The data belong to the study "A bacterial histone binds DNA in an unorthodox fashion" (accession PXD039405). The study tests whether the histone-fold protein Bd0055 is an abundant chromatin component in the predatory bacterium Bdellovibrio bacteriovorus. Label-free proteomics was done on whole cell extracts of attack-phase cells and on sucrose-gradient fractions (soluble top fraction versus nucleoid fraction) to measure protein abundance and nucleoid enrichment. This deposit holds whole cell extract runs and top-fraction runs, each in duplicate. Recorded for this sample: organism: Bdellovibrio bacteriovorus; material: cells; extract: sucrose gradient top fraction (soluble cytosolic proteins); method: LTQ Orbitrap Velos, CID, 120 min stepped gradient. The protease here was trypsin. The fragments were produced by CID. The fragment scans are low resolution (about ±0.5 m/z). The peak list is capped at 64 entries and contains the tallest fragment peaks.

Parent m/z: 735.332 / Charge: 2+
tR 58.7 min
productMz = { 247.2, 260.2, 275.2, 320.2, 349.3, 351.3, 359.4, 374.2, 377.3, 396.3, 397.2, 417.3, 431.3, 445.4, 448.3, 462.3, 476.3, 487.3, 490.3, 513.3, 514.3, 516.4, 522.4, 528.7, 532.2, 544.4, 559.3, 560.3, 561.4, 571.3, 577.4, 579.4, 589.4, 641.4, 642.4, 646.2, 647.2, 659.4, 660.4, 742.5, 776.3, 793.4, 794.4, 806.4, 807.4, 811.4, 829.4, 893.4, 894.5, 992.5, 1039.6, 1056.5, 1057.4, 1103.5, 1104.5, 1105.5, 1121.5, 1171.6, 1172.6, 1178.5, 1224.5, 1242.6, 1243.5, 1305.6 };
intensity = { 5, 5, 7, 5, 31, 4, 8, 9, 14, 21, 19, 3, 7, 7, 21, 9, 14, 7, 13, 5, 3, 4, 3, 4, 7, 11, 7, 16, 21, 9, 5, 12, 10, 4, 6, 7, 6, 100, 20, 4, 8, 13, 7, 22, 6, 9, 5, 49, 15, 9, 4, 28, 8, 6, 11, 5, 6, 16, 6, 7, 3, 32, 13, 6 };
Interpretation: QVADYSM(ox)PNVSDK [99%]
Matched intensity: 67%
Protein match: Capsular polysaccharide synthesis enzyme Cap5G (capG, Q6MME0)
Taxon: Bdellovibrio bacteriovorus
Residues whose order the peaks leave open: Q1-V2, P8-N9, S11-K13
Explained peaks: 659.4: y6, 893.4: y8, 1242.6: y11, 349.3: y3, 1056.5: y9, 806.4: y7, 396.3: b4-H2O, 448.3: y4, 660.4: y6 isotope, 560.3: b5-NH3, 1171.6: y10, 894.5: y8 isotope, 793.4: b7-H2O, 1243.5: y11 isotope, 1104.5: b10-NH3, 544.4: y5-H2O, 811.4: b7, 1057.4: y9 isotope, 431.3: y4-NH3, 559.3: b5-H2O, 646.2: b6-H2O, 1103.5: b10-H2O, 807.4: y7 isotope, 1121.5: b10, 1172.6: y10 isotope, 642.4: y6-NH3, 1305.6: b12-H2O, 577.4: b5, 1105.5: b10-NH3 isotope, 528.7: y9++, 641.4: y6-H2O, 1224.5: y11-H2O